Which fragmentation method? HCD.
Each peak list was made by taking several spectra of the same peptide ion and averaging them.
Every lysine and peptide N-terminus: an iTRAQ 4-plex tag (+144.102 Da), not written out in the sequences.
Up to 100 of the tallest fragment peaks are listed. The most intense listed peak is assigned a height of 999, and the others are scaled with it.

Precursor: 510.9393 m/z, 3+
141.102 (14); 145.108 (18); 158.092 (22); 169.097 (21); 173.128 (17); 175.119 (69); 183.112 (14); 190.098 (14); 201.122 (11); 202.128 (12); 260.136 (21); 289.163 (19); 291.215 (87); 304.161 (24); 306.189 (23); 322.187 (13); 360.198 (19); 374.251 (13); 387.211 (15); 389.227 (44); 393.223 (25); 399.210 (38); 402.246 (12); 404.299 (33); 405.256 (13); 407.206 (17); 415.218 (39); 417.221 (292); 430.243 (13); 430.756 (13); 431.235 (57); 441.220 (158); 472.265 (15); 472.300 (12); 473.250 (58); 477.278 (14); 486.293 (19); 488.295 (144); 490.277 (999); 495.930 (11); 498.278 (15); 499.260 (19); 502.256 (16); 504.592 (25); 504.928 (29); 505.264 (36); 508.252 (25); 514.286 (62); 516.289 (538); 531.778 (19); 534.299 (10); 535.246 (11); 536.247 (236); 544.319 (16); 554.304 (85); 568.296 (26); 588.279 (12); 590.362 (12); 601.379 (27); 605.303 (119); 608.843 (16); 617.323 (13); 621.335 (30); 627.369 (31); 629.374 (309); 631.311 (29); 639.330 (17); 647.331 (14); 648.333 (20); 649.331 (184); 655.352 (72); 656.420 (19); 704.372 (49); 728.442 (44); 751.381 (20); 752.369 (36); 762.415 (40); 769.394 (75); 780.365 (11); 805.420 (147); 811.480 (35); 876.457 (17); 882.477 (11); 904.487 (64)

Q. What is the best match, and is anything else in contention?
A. DFELLNTLHER (high, 99%)

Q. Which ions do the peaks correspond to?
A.
175.119 y1
304.161 y2
441.220 y3
554.304 y4
655.352 y5
769.394 y6
882.477 y7
260.136 b1
407.206 b2
536.247 b3
649.331 b4
762.415 b5
876.457 b6
158.092 y1-NH3
751.381 y6-H2O
752.369 y6-NH3
508.252 a3
621.335 a4
505.264 precursor-NH3^3+
145.108 whole tag

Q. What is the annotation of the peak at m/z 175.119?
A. m/z 175.119 corresponds to y1, i.e. the last residue (R), charge 1+.